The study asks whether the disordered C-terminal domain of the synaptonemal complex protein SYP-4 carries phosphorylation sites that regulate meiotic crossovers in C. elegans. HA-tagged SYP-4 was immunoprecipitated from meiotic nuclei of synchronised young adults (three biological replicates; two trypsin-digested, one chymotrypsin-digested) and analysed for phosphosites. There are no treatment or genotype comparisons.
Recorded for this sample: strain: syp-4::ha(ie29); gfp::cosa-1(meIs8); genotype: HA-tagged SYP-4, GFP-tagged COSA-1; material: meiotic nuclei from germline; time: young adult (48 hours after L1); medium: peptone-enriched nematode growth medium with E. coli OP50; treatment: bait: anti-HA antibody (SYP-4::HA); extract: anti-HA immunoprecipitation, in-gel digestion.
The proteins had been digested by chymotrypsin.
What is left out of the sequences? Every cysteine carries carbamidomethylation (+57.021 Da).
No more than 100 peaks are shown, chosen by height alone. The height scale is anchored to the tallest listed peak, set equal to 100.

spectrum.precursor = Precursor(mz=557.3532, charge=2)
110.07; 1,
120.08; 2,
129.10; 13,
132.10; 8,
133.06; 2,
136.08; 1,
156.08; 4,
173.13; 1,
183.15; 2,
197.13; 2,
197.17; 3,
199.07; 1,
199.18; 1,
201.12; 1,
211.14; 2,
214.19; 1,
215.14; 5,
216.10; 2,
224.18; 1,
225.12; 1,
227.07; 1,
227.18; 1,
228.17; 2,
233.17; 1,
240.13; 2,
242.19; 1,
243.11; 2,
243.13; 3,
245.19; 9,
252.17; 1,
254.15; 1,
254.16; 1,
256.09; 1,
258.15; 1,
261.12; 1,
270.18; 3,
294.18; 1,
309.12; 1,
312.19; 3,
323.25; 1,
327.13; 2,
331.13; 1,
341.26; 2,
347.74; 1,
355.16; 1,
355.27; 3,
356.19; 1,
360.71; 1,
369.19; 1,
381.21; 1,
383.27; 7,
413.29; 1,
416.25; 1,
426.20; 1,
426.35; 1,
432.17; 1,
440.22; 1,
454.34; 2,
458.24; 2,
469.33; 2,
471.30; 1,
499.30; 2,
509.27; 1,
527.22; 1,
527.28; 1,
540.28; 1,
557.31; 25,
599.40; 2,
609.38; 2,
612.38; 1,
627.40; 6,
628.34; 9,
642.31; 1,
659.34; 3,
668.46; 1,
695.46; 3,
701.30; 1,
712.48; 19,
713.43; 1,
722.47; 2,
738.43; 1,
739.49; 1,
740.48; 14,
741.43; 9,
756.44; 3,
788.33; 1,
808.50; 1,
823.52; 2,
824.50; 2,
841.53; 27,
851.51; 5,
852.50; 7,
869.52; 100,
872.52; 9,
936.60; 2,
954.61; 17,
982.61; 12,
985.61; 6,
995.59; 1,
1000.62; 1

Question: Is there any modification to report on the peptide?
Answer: No.

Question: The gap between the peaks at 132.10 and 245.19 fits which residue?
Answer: Measured gap 113.09 versus residue mass 113.08: a match to leucine or isoleucine (L/I).

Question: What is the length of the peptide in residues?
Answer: The peptide is 10 residues long.

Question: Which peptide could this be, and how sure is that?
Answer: KIARGTIEIL
Conf.: very high
Not ruled out: none close

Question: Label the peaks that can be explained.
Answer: 132.10 (y1), 197.13 (int TI-H2O), 214.19 (a2), 215.14 (int TI), 224.18 (b2-H2O), 225.12 (int IE-H2O), 227.18 (y2-H2O), 242.19 (b2), 243.13 (int IE), 245.19 (y2), 469.33 (b4), 599.40 (a6), 609.38 (b6-H2O), 627.40 (b6), 712.48 (a7), 722.47 (b7-H2O), 740.48 (b7), 841.53 (a8), 851.51 (b8-H2O), 852.50 (b8-NH3), 869.52 (b8), 872.52 (y8), 954.61 (a9), 982.61 (b9), 985.61 (y9)

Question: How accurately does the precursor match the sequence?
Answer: From the calculated m/z, 557.3531, an error of +0.1 ppm follows.

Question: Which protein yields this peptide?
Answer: Large ribosomal subunit protein uL10 (rplp-0, Q93572), residues 146 to 155.